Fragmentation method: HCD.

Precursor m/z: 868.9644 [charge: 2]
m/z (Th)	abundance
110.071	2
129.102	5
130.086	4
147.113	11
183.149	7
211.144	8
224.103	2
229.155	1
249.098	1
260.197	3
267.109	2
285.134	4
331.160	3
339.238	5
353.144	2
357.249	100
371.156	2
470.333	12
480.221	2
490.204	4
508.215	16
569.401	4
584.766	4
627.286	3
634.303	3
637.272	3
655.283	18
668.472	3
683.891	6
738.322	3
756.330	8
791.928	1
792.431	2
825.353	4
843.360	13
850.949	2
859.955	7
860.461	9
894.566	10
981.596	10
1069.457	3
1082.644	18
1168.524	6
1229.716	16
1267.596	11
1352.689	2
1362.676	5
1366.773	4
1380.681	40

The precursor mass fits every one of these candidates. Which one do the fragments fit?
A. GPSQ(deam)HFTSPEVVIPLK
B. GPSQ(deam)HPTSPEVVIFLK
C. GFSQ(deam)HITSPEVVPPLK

A fits best. The b and y ion matches total 24 for A, 8 for B and 4 for C.

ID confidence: 0.99
Explained peaks: 110.071 -> H immonium | 129.102 -> y1-H2O | 130.086 -> y1-NH3 | 147.113 -> y1 | 183.149 -> internal IP-CO | 211.144 -> internal IP | 224.103 -> b3-H2O | 260.197 -> y2 | 267.109 -> internal Q(deam)H | 285.134 -> internal HF | 339.238 -> y3-H2O | 353.144 -> b4-H2O | 357.249 -> y3 | 371.156 -> b4 | 470.333 -> y4 | 480.221 -> a5 | 490.204 -> b5-H2O | 508.215 -> b5 | 569.401 -> y5 | 584.766 -> b11^2 | 627.286 -> a6 | 634.303 -> b12^2 | 637.272 -> b6-H2O | 655.283 -> b6 | 668.472 -> y6 | 683.891 -> y12^2 | 738.322 -> b7-H2O | 756.330 -> b7 | 791.928 -> y14^2 | 792.431 -> y14^2 isotope | 825.353 -> b8-H2O | 843.360 -> b8 | 859.955 -> p-H2O^2 | 860.461 -> p-H2O^2 isotope | 894.566 -> y8 | 981.596 -> y9 | 1069.457 -> b10 | 1082.644 -> y10 | 1168.524 -> b11 | 1229.716 -> y11 | 1267.596 -> b12 | 1352.689 -> a13 | 1362.676 -> b13-H2O | 1366.773 -> y12 | 1380.681 -> b13